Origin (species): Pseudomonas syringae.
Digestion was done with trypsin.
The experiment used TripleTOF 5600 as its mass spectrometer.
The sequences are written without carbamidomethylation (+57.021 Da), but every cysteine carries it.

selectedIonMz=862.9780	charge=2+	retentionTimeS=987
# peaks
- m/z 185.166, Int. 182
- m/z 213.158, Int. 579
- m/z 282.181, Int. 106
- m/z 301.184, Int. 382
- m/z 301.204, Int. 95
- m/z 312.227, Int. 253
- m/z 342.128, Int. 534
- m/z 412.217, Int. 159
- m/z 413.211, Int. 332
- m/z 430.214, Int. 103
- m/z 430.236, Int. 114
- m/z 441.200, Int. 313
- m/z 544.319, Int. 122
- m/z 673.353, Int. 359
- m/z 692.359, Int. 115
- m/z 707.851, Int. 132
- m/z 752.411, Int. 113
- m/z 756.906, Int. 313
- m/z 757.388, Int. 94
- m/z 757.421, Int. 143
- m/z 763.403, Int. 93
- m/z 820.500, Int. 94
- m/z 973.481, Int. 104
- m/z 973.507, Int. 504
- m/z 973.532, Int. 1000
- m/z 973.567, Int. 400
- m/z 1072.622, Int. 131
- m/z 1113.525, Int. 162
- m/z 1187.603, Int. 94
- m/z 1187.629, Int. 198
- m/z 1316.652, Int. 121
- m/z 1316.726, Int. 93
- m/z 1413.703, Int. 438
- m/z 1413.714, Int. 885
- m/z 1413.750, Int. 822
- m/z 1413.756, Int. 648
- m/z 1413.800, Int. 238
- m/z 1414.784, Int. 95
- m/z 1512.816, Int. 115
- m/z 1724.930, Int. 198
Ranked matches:
  LVVPEDVPIAYVEPGK (99%)
Modifications: none
Theoretical neutral mass: 1723.9396 Da
Mass error: +1.0 ppm
Matched intensity: 58%
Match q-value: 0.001
Organism: Pseudomonas syringae
Neutral mass: 1723.941 Da
Residues the ladder does not order: L1-V2, P8-I9, Y11-V12, P14-K16
Matched peaks: 301.184 -> y3, 430.236 -> y4, 692.359 -> y6, 763.403 -> y7, 973.532 -> y9, 1072.622 -> y10, 1187.629 -> y11, 1316.652 -> y12, 1413.714 -> y13, 1512.816 -> y14, 756.906 -> y14++, 213.158 -> b2, 312.227 -> b3, 752.411 -> b7, 412.217 -> y4-H2O, 413.211 -> y4-NH3, 185.166 -> a2, 282.181 -> PIA internal, 342.128 -> PED internal, 441.200 -> VPED internal, 673.353 -> PIAYVE internal